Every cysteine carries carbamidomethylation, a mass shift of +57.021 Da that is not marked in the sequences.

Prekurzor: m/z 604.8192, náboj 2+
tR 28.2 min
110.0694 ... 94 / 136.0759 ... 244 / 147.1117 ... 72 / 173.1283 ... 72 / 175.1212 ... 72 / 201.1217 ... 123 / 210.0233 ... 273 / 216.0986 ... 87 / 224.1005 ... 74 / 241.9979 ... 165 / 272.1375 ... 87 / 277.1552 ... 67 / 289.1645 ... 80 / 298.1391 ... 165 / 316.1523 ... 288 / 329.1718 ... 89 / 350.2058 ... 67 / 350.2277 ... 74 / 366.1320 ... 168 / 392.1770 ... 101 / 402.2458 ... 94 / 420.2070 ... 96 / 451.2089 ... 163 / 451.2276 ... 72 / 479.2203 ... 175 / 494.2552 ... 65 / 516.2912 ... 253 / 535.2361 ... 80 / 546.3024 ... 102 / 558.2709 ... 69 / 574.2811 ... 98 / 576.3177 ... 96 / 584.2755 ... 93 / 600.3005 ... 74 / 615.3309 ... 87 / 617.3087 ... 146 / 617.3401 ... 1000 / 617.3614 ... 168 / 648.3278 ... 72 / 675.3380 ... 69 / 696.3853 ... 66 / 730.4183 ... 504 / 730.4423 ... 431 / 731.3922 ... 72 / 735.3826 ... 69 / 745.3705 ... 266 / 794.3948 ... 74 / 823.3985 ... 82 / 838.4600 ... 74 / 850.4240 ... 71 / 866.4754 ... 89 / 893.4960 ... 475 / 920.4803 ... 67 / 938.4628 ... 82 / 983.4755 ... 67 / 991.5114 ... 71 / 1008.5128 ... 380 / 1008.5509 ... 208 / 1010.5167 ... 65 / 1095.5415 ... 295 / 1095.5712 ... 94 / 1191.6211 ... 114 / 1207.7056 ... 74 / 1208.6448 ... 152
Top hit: LSDYITNLNR
Match probability: 99%
Chemical formula: C52H85N15O18 | Explained intensity: 52% | Cleavages seen: 9 of 9 | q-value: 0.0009
Assigned peaks:
136.0759 → immonium Y
173.1283 → a2
175.1212 → y1
201.1217 → b2
216.0986 → int. TN
272.1375 → y2-NH3
277.1552 → int. YI
289.1645 → y2
298.1391 → b3-H2O
316.1523 → b3
366.1320 → int. SDY
402.2458 → y3
479.2203 → b4
516.2912 → y4
574.2811 → b5-H2O
600.3005 → y5-NH3
617.3401 → y5
675.3380 → b6-H2O
730.4183 → y6
893.4960 → y7
920.4803 → b8
1008.5128 → y8
1095.5415 → y9

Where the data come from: Sample species: Schistosoma haematobium. Experimental condition: strain: Egyptian strain. Protease for the digest: trypsin. Source instrument: TripleTOF 5600.